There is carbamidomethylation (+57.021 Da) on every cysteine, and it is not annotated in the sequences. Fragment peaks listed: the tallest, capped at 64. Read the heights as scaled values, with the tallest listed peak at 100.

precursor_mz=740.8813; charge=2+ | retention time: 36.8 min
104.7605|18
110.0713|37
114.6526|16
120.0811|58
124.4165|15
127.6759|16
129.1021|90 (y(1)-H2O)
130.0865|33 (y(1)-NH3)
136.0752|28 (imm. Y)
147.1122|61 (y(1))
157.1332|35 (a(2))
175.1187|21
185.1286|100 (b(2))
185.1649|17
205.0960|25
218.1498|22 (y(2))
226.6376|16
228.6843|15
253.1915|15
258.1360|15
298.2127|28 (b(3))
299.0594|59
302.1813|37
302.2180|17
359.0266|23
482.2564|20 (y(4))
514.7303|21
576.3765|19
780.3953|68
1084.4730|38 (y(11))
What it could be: {"IAIVGSGPSGCYTAK": "90%"}
Modifications: only the fixed ones | Molecular formula: C64H105N17O21S | Precursor error: +6.0 ppm | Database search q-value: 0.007 | Protein: FAD/NAD(P)-binding domain-containing protein (PTTT1_LOCUS4110, A0A8J9SVI1) | Protein's organism: Phaeodactylum tricornutum | Precursor neutral mass: 1479.748 Da

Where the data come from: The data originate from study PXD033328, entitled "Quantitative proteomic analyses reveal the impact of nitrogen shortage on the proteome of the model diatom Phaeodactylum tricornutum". The biological source of the sample is Phaeodactylum tricornutum. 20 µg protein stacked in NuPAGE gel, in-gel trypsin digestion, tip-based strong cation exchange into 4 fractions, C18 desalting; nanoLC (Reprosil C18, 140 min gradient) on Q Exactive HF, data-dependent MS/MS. Recorded for this sample: strain: Pt1 CCMP2561; material: cells; time: 7 days. Proteolytic enzyme: trypsin. Note that the data were acquired on Q Exactive HF with HCD fragmentation.